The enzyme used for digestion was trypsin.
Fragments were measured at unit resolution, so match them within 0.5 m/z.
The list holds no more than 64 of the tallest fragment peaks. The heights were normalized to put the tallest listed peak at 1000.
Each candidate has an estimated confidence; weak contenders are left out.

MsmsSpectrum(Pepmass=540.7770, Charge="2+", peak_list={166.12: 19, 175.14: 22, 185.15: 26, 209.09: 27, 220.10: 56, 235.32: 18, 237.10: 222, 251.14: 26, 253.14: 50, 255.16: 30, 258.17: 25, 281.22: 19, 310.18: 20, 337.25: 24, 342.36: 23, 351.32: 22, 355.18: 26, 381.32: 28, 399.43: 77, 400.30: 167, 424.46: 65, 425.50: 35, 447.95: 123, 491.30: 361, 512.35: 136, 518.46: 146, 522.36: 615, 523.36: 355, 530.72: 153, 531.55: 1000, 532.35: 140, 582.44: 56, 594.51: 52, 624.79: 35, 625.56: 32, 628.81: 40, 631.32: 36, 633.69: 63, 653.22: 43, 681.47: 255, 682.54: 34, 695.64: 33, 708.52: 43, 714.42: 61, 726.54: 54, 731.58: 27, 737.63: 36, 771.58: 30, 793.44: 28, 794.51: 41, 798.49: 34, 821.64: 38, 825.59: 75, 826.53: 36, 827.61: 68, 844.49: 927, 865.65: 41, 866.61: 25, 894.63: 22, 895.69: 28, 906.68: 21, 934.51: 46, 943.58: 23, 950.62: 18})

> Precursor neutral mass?
1079.539 Da, calculated as (m/z − 1.00728) × 2.

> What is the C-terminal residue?
It is lysine (K).

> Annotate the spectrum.
y2 310.18 | y5 594.51 | y6 681.47 | y7 844.49 | y8²⁺ 491.30 | b2 237.10 | b3 400.30 | b7 771.58 | b8 934.51 | precursor-H2O²⁺ 531.55 | y6+i 682.54

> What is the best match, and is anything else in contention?
VHYSGINYK, 0.99

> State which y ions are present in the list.
y2, y5, y6, y7 and y8.

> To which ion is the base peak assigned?
m/z 531.55 is precursor-H2O²⁺: the whole peptide after loss of water.

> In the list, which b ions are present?
b2, b3, b7 and b8.